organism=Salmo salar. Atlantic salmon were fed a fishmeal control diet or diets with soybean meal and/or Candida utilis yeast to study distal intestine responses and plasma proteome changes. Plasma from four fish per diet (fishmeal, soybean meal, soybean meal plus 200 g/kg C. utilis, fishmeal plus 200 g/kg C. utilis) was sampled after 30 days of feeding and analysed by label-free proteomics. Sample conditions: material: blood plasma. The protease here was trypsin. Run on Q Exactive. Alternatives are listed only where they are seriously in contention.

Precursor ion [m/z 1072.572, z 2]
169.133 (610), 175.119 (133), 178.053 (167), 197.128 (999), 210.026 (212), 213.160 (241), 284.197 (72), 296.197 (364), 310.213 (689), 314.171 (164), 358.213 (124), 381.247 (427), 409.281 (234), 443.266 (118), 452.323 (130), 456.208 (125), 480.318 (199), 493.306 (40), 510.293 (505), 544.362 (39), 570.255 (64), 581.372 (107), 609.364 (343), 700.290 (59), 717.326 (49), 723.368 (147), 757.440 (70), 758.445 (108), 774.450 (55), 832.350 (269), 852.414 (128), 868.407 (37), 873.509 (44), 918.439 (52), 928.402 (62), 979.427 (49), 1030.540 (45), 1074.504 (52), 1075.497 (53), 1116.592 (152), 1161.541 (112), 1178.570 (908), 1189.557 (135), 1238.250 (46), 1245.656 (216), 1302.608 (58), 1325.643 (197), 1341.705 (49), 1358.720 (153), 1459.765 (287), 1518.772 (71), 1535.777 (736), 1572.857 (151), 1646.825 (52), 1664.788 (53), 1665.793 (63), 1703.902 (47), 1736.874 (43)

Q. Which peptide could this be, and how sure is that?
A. VPVLAEPLFPTQENFDLSK
Confidence in the match: 99%

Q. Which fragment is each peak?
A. 169.133: a2; 197.128: b2; 213.160: int VL; 284.197: int VLA; 296.197: b3; 310.213: int PVL; 314.171: int LAE; 358.213: int PLF; 381.247: int PVLA; 409.281: b4; 452.323: a5; 456.208: int PTQE; 480.318: b5; 510.293: int PVLAE; 570.255: int PTQEN; 609.364: b6; 717.326: int PTQENF; 723.368: y6; 852.414: y7; 1161.541: y10-NH3; 1178.570: y10; 1325.643: y11; 1518.772: b14-NH3; 1535.777: y13